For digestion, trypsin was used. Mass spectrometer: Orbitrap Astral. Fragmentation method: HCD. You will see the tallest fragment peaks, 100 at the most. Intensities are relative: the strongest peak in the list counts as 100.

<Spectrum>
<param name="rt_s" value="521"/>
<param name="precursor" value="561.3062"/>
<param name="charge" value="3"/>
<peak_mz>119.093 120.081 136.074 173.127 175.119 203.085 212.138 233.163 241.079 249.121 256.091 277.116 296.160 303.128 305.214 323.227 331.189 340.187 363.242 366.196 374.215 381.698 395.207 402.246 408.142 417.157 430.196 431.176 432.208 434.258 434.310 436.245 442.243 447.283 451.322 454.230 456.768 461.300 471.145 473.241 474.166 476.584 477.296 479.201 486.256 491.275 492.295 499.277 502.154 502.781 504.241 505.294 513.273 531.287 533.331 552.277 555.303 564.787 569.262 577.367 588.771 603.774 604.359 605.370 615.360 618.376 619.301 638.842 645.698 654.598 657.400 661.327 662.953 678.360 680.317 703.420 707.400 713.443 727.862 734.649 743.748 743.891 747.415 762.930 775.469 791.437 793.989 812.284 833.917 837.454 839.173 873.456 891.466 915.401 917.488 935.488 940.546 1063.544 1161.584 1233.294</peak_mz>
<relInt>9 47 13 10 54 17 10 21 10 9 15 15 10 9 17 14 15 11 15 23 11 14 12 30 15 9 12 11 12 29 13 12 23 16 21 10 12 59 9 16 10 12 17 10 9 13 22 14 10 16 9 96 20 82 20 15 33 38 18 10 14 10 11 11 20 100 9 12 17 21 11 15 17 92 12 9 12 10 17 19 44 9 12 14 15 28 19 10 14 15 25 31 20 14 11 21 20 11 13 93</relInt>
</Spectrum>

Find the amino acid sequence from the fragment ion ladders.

Precursor neutral mass is 1680.897 Da (m/z 561.3062, charge state 3+).

y ions: C-terminus first, starting mass water plus a proton (19.018):
y1 175.119: +156.101 = R
y3 402.246: +227.127 = a gap that could be A + R, or L/I + N, or Q + V
y4 531.287: +129.041 = E
y5 678.360: +147.073 = F
y6 791.437: +113.077 = L/I
y8 935.488: +144.051 = a gap that could be G + S
Beyond the last y ion, up to the whole peptide (MH+): 746.42 = unidentified residues

The b series goes from the N-terminus, and its starting value is a proton (1.007):
b1 434.258: +433.251 = E with the terminal +304.21
b2 505.294: +71.036 = A
b3 618.376: +113.082 = L/I
b4 747.415: +129.039 = E
b6 891.466: +144.051 = a gap that could be G + S

From these steps alone: (+304.21)-EALE{144.051}LFE{227.127}R. L = Leu or Ile.

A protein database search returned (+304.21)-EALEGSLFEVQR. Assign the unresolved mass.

- GS: calculated 144.053, observed 144.051
- VQ: calculated 227.127, observed 227.127
Calculated mass 1680.901 Da; observed 1680.897 Da.

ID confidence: 99%
Matched peaks:
120.081 imm(F)
175.119 y1
305.214 whole tag
402.246 y3
434.258 b1
477.296 a2
504.241 int(FEVQ)
505.294 b2
513.273 y4-18
531.287 y4
555.303 precursor-18(3+)
618.376 b3
661.327 y5-17
678.360 y5
747.415 b4
791.437 y6
873.456 b6-18
891.466 b6
917.488 y8-18
935.488 y8